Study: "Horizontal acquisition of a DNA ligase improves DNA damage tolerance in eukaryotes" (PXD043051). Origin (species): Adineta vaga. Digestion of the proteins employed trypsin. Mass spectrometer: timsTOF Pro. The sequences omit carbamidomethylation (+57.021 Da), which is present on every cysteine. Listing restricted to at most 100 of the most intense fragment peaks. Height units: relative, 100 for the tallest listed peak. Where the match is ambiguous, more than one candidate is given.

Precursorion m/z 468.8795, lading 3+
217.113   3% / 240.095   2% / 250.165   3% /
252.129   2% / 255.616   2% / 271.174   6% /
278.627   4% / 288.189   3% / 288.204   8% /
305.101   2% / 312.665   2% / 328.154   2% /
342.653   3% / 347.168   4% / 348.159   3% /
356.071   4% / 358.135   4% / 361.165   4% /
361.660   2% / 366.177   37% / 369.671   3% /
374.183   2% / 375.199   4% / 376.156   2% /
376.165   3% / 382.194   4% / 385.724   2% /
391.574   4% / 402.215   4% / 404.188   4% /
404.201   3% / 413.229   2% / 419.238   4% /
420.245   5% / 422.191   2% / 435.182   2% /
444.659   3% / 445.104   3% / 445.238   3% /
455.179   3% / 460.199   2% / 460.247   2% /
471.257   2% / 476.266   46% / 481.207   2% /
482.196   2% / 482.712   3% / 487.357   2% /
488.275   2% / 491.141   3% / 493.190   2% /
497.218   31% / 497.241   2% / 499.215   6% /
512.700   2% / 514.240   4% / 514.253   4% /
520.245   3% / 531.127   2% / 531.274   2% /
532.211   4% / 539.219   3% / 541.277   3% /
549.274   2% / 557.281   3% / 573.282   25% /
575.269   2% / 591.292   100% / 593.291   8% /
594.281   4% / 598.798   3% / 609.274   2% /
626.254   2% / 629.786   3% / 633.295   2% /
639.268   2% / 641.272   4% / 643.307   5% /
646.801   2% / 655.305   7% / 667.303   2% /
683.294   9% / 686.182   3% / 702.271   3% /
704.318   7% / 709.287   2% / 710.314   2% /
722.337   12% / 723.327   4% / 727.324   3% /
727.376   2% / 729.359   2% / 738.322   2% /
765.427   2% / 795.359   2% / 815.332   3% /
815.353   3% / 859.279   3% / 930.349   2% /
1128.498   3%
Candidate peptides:
* DLHMWMDGMIR - high
Formula: C60H93N17O16S3 | Monoisotopic mass: 1403.6148 Da | Error: +1.3 ppm | Matched intensity: 54% | Measured neutral mass: 1403.617 Da
Explained peaks: 288.204 y2 +IR | 419.238 y3 +M | 476.266 y4 +G | 591.292 y5 +D | 722.337 y6 +M | 366.177 b3 +DLH | 497.218 b4 +M | 683.294 b5 +W | 271.174 y2-17 | 402.215 y3-17 | 573.282 y5-18 | 704.318 y6-18 | 655.305 a5